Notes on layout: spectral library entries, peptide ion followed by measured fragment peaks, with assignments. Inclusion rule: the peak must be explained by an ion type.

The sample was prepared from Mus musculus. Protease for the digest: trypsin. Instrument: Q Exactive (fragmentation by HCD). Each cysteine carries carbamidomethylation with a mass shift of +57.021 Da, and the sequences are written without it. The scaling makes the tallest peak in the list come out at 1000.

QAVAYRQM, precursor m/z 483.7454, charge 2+
72.082  640 immonium V, 84.045  107 immonium Q-NH3, 101.072  91 a1, 104.054  36 immonium M, 136.076  88 immonium Y, 143.118  51 internal AV-CO
150.059  50 y1, 171.113  57 internal AV, 172.108  203 a2, 182.093  372 b2-H2O, 183.077  81 b2-NH3, 200.104  159 b2
261.090  34 y2-NH3, 281.161  87 b3-H2O, 282.146  249 b3-NH3, 299.172  98 b3, 352.198  37 b4-H2O, 353.186  73 b4-NH3
409.219  103 b7++, 417.192  51 y3-NH3, 434.219  211 y3, 474.741  1000 parent-H2O++, 580.257  56 y4-NH3, 597.283  394 y4
651.290  37 y5-NH3, 668.320  609 y5, 767.389  297 y6, 838.422  42 y7
Confidence: very strong, 99%

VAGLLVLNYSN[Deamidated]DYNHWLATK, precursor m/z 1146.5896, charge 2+
171.114  141 b2, 228.135  383 b3, 242.150  196 internal AGL, 248.161  180 y2, 284.198  138 internal GLL, 313.224  394 a4
319.198  282 y3, 341.219  510 b4, 355.234  491 internal AGLL, 383.267  204 internal GLLV, 426.309  439 a5, 432.282  206 y4
440.286  213 internal LVLN, 454.303  955 b5, 525.377  216 a6, 553.373  591 b6, 618.363  235 y5, 666.456  135 b7
755.424  133 y6, 869.465  142 y7, 1032.532  215 y8, 1138.069  239 parent-NH3++, 1262.594  175 y10, 1349.617  622 y11
1512.687  508 y12, 1609.708  143 y13-NH3, 1626.728  816 y13, 1722.783  221 y14-NH3, 1739.812  1000 y14, 1838.879  350 y15
Confidence: strong, 95%